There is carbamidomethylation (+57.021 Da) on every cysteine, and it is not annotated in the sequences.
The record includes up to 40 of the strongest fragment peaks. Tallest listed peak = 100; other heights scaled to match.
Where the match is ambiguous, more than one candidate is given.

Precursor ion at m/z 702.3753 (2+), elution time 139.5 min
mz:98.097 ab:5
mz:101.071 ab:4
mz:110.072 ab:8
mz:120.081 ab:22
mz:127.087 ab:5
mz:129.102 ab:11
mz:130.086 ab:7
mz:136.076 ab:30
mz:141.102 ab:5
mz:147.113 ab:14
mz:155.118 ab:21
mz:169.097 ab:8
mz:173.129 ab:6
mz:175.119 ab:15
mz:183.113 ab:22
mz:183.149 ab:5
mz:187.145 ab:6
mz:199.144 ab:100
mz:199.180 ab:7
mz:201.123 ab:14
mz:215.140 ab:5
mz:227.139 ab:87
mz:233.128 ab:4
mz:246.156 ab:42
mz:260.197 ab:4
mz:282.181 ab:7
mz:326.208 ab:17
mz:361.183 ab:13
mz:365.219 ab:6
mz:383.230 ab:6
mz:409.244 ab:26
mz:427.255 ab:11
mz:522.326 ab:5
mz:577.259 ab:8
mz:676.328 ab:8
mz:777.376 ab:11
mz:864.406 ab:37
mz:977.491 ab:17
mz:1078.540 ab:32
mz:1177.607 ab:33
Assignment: (+26)-TVVTLSTVTDDAR
Assignment confidence: more likely than not
Precursor neutral mass: 1402.736 Da
Annotation:
mz:98.097 ab:5 = unknown
mz:101.071 ab:4 = unknown
mz:110.072 ab:8 = unknown
mz:120.081 ab:22 = unknown
mz:127.087 ab:5 = unknown
mz:129.102 ab:11 = unknown
mz:130.086 ab:7 = unknown
mz:136.076 ab:30 = unknown
mz:141.102 ab:5 = unknown
mz:147.113 ab:14 = unknown
mz:155.118 ab:21 = unknown
mz:169.097 ab:8 = unknown
mz:173.129 ab:6 = int. VT-28
mz:175.119 ab:15 = y1
mz:183.113 ab:22 = int. VT-18
mz:183.149 ab:5 = unknown
mz:187.145 ab:6 = int. TL-28
mz:199.144 ab:100 = a2
mz:199.180 ab:7 = unknown
mz:201.123 ab:14 = int. VT
mz:215.140 ab:5 = int. TL
mz:227.139 ab:87 = b2
mz:233.128 ab:4 = unknown
mz:246.156 ab:42 = y2
mz:260.197 ab:4 = unknown
mz:282.181 ab:7 = unknown
mz:326.208 ab:17 = b3
mz:361.183 ab:13 = y3
mz:365.219 ab:6 = unknown
mz:383.230 ab:6 = unknown
mz:409.244 ab:26 = b4-18
mz:427.255 ab:11 = b4
mz:522.326 ab:5 = b5-18
mz:577.259 ab:8 = y5
mz:676.328 ab:8 = y6
mz:777.376 ab:11 = y7
mz:864.406 ab:37 = y8
mz:977.491 ab:17 = y9
mz:1078.540 ab:32 = y10
mz:1177.607 ab:33 = y11

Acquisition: Organisms in this study: Caenorhabditis elegans and Homo sapiens. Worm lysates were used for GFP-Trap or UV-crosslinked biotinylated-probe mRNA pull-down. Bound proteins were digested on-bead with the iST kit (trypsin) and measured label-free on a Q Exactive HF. Digestion: trypsin. MS2 spectra: HCD, acquired on Q Exactive HF.